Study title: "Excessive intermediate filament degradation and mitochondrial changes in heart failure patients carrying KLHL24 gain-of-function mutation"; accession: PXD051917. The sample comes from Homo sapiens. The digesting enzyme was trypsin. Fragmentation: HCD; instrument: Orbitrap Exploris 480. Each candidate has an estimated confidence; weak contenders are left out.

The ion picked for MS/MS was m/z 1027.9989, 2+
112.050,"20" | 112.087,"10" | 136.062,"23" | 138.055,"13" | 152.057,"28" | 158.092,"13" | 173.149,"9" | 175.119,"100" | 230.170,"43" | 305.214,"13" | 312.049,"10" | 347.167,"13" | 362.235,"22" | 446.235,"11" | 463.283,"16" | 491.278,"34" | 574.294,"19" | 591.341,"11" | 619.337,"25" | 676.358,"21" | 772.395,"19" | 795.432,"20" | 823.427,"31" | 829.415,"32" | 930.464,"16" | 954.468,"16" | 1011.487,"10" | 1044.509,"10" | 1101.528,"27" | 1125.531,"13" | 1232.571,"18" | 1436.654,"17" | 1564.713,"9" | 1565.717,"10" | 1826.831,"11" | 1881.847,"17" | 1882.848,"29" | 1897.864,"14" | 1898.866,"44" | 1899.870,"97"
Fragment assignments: 175.119 y1 | 347.167 y3 | 446.235 y4 | 574.294 y6 | 772.395 y8 | 829.415 y9 | 930.464 y10 | 1044.509 y11 | 1101.528 y12 | 1232.571 y13 | 1436.654 y15 | 1564.713 y16 | 362.235 b1 | 491.278 b2 | 619.337 b3 | 676.358 b4 | 823.427 b5 | 954.468 b6 | 1011.487 b7 | 1125.531 b8 | 158.092 y1-NH3 | 463.283 a2 | 591.341 a3 | 795.432 a5 | 112.087 imm. R-NH3 | 305.214 tag ion | 1565.717 y16 isotope
Peptide candidates:
1. (+304.21)-GEQGFMGNTGPTGAVGDR	confident
Formula: C79[13C]7H136N24[15N]2O30S
Mass error: +1.0 ppm
Backbone bonds with an ion: 14 of 17
Source protein: Collagen alpha-2(IV) chain (COL4A2, P08572)
Location: 1350-1367
Order taken from the database: P11-T12, G13-A14, G16-D17